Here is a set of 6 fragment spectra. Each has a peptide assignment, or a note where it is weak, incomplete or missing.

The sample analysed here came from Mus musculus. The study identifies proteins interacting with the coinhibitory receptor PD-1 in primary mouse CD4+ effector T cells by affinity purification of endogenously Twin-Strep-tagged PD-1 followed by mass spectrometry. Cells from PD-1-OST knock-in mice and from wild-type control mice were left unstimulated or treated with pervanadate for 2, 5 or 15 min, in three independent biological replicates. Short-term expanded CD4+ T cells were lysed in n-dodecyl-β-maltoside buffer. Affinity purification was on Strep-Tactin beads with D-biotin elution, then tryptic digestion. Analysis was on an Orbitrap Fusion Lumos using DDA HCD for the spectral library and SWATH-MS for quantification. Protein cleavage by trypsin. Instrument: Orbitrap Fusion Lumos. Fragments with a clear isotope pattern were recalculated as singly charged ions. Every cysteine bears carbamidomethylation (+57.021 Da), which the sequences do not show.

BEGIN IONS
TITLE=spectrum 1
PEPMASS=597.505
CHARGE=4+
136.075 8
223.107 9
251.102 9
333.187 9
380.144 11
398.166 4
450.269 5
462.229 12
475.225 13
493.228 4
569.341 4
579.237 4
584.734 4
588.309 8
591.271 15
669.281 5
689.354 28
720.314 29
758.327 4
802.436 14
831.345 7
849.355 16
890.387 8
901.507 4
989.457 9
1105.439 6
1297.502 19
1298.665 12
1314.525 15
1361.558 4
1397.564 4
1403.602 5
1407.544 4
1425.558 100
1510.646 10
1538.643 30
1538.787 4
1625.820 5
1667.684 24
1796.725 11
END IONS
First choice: M[Oxidation]QQNIQELEEQLEEEESAR + a calcium ion in place of two protons (+37.947 Da) (site open)
Confidence: 40%
Ion assignments: 223.107: y4-NH3²⁺; 333.187: y3; 462.229: y4; 591.271: y5; 720.314: y6; 831.345: y7-H2O; 849.355: y7; 1297.502: b10; 1361.558: b11-CH4SO; 1397.564: a11; 1407.544: b11-H2O; 1425.558: b11; 1510.646: a12; 1538.643: b12; 1667.684: b13; 1796.725: b14

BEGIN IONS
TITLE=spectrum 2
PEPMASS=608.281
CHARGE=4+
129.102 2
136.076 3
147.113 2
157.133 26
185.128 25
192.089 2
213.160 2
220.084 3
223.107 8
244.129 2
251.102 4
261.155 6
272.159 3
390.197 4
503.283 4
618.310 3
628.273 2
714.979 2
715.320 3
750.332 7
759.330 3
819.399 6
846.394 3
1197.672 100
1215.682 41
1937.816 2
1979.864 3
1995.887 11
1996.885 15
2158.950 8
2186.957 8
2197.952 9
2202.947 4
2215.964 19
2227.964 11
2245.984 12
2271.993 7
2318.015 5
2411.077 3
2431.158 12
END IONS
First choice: LASYLDKVQALEEANNDLENK plus an iron(III) ion in place of three protons (+52.911 Da), site not determined
Confidence: 90%
Protein match: Keratin, type I cytoskeletal 9 (KRT9, P35527)
Residues: 164-184
Protein's organism: Homo sapiens
Ion assignments: 129.102: y1-H2O; 136.076: Imm-Y; 147.113: y1; 157.133: a2; 185.128: b2; 244.129: y2-NH3; 261.155: y2; 272.159: b3; 390.197: y3; 503.283: y4; 618.310: y5; 628.273: y16³⁺; 715.320: y6-NH3; 846.394: y7; 1995.887: y17; 1996.885: y17 isotope; 2158.950: y18; 2227.964: y19-H2O; 2245.984: y19

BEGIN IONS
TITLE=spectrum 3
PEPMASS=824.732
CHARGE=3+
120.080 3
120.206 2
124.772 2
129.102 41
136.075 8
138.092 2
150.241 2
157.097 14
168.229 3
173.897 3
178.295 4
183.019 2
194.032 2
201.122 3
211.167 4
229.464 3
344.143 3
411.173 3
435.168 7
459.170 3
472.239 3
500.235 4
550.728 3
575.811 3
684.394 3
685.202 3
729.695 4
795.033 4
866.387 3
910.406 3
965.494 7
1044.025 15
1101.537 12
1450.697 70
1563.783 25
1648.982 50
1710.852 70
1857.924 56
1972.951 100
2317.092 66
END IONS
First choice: GVDDLDFFIGDEAIEKPT[Formyl]YATK
Confidence: 20%
Next best: GVDDLDFFIGDEAIEKPTYAT[Formyl]K, probability 20%
Ion assignments, assuming the first: 120.080: Imm-F; 129.102: a2; 136.075: Imm-Y; 157.097: b2; 344.143: DDL internal; 459.170: DDLD internal; 472.239: a5; 500.235: b5; 965.494: y8; 1450.697: y13; 1563.783: y14; 1710.852: y15; 1857.924: y16; 1972.951: y17

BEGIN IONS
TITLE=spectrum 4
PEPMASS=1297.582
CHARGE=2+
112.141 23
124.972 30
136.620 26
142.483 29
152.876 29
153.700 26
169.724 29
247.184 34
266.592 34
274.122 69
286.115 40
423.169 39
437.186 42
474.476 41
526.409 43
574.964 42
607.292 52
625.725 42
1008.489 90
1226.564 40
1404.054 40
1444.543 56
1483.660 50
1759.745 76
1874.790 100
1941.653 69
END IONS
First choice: LCYVALDFEQEM[Oxidation]AT[Formyl]AASSSSLEK
Confidence: 10%
Next best: LCYVALDFEQEM[Oxidation]ATAASSSS[Formyl]LEK, probability 5%; LCYVALDFEQEM[Oxidation]ATAAS[Formyl]SSSLEK, probability 5%; LCYVALDFEQEM[Oxidation]ATAASS[Formyl]SSLEK, probability 5%
Ion assignments, assuming the first: 274.122: b2; 423.169: CYV internal; 437.186: b3; 607.292: b5; 1008.489: y10; 1226.564: y12; 1483.660: y14; 1874.790: y17

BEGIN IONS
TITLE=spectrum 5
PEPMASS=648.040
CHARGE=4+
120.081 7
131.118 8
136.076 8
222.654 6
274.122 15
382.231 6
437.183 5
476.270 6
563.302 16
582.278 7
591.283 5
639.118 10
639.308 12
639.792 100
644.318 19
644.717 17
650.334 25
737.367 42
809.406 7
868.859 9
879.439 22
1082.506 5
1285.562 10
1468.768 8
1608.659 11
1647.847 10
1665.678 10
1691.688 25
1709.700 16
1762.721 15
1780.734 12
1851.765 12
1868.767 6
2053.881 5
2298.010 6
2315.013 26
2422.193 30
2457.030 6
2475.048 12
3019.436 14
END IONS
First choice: LCYVALGFEQEM[Oxidation]AT[Phospho]AASSSSLEK picked at isotope +1
Confidence: 80%
Next best: LCY[Phospho]VALGFEQEM[Oxidation]ATAASSSSLEK picked at isotope +1, probability 5%
Protein match: Actin, cytoplasmic 1 (Actb, Q3TIJ9)
Residues: 216-238
Protein's organism: Mus musculus
Ion assignments, assuming the first: 120.081: Imm-F; 136.076: Imm-Y; 274.122: b2; 437.183: b3; 476.270: y4; 563.302: y5; 650.334: y6; 737.367: y7; 879.439: y9; 1691.688: b14-H2O; 1709.700: b14; 1762.721: b15-H2O; 1780.734: b15; 1851.765: b16; 1868.767: y17; 2315.013: y21; 2457.030: y22-H2O; 2475.048: y22

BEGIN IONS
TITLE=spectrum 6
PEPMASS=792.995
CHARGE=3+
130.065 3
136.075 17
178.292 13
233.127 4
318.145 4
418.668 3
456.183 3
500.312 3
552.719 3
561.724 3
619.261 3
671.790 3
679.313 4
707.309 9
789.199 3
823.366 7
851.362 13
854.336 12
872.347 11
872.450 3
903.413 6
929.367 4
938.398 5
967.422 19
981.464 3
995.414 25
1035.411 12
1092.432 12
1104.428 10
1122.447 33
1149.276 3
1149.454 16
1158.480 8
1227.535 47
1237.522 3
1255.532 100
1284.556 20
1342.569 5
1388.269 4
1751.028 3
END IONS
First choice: HGSGSGQSSSYSPYGSGSGWSSS[Formyl]R
Confidence: 10%
Next best: HGSGSGQSSSYSPYGSGSGWS[Formyl]SSR, probability 10%; HGSGSGQSSSYSPYGSGSGWSS[Formyl]SR, probability 10%; HGSGSGQSSSYSPYGSGS[Formyl]GWSSSR, probability 5%
Ion assignments, assuming the first: 136.075: Imm-Y; 318.145: PYG internal; 552.719: b12-H2O²⁺; 561.724: b12²⁺; 619.261: y12-H2O²⁺; 671.790: y13²⁺; 707.309: y6; 851.362: y8; 854.336: b10-H2O; 872.347: b10; 938.398: y9; 995.414: y10; 1035.411: b11; 1104.428: b12-H2O; 1122.447: b12; 1158.480: y11; 1237.522: y12-H2O; 1255.532: y12; 1342.569: y13